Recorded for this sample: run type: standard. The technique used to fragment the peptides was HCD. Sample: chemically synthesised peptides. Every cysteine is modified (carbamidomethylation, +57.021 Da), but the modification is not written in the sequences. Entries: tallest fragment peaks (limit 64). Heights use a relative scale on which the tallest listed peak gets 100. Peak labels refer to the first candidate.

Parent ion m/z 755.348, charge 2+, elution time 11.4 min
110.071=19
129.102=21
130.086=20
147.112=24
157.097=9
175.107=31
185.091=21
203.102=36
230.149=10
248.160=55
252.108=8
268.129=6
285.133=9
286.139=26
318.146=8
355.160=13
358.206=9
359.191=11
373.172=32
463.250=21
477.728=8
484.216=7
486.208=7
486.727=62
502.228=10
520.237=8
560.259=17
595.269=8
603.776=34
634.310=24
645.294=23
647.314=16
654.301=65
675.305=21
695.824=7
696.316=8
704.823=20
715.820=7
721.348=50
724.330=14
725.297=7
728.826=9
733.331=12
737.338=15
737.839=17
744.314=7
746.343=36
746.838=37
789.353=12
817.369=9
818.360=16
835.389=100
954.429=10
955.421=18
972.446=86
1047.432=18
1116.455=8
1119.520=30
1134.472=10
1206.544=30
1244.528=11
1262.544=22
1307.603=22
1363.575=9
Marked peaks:
m/z 147.112: y1
m/z 248.160: y2
m/z 463.250: y4
m/z 634.310: y6
m/z 721.348: y7
m/z 835.389: y8
m/z 972.446: y9
m/z 486.727: y9++
m/z 1119.520: y10
m/z 560.259: y10++
m/z 1206.544: y11
m/z 603.776: y11++
m/z 1307.603: y12
m/z 654.301: y12++
m/z 704.823: y13++
m/z 203.102: b2
m/z 675.305: b6
m/z 789.353: b7
m/z 1047.432: b10
m/z 1134.472: b11
m/z 1262.544: b12
m/z 1363.575: b13
m/z 129.102: y1-H2O
m/z 130.086: y1-NH3
m/z 230.149: y2-H2O
m/z 358.206: y3-H2O
m/z 359.191: y3-NH3
m/z 817.369: y8-H2O
m/z 818.360: y8-NH3
m/z 954.429: y9-H2O
m/z 955.421: y9-NH3
m/z 477.728: y9-H2O++
m/z 595.269: y11-NH3++
m/z 645.294: y12-H2O++
m/z 695.824: y13-H2O++
m/z 696.316: y13-NH3++
m/z 185.091: b2-H2O
m/z 286.139: b3-H2O
m/z 373.172: b4-H2O
m/z 520.237: b5-H2O
m/z 1116.455: b11-H2O
m/z 1244.528: b12-H2O
m/z 175.107: a2
m/z 647.314: a6
m/z 746.343: parent-H2O++
m/z 746.838: parent-NH3++
m/z 252.108: internal HN
m/z 285.133: internal FH
m/z 486.208: internal SFHN
m/z 110.071: imm(H)
Ranked matches:
#1 TTTSFHNSGNSQTK, probability 0.99
Monoisotopic mass: 1508.6855 Da
Bond coverage: 12 of 13
Neutral mass: 1508.681 Da
Residues the ladder does not order: G9-N10